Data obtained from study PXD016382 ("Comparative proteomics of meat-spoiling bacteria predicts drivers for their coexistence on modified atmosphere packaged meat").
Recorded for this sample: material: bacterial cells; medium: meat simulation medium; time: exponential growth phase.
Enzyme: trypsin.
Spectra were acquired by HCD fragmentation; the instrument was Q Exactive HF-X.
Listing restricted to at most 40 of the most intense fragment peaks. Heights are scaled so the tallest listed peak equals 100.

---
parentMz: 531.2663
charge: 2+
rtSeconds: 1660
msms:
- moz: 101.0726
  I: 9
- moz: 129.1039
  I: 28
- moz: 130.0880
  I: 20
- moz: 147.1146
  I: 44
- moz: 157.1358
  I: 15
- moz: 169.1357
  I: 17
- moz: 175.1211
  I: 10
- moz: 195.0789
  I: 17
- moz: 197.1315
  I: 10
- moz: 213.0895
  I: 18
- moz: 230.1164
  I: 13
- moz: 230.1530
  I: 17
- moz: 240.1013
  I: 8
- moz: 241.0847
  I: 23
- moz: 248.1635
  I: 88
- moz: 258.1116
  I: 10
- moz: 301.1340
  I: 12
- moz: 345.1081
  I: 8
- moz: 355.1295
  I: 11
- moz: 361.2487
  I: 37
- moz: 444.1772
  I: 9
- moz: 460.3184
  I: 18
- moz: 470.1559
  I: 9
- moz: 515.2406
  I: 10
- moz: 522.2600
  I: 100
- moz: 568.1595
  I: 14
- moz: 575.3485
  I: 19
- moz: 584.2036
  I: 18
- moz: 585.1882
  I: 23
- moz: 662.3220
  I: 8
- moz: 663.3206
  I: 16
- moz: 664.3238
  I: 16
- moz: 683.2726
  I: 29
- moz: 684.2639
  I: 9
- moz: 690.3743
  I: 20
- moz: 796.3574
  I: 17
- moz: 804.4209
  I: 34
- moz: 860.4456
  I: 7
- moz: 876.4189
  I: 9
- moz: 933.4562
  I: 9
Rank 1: QENDDVITK [0.99]
Modifications: none
Formula: C43H72N12O19
Error: +13.5 ppm
Precursor neutral mass: 1060.518 Da
Residues whose order the peaks leave open: none
Peak identities: 522.2600 [precursor-H2O^2+] | 248.1635 [y2] | 147.1146 [y1] | 361.2487 [y3] | 804.4209 [y7] | 683.2726 [b6-H2O] | 129.1039 [y1-H2O] | 585.1882 [b5-NH3] | 241.0847 [b2-NH3] | 130.0880 [y1-NH3] | 690.3743 [y6] | 575.3485 [y5] | 584.2036 [b5-H2O] | 460.3184 [y4] | 230.1530 [y2-H2O] | 796.3574 [b7-H2O] | 230.1164 [a2] | 355.1295 [b3-NH3] | 258.1116 [b2] | 444.1772 [internal NDDV] | 470.1559 [b4-NH3] | 101.0726 [a1] | 933.4562 [y8] | 345.1081 [internal NDD] | 240.1013 [b2-H2O]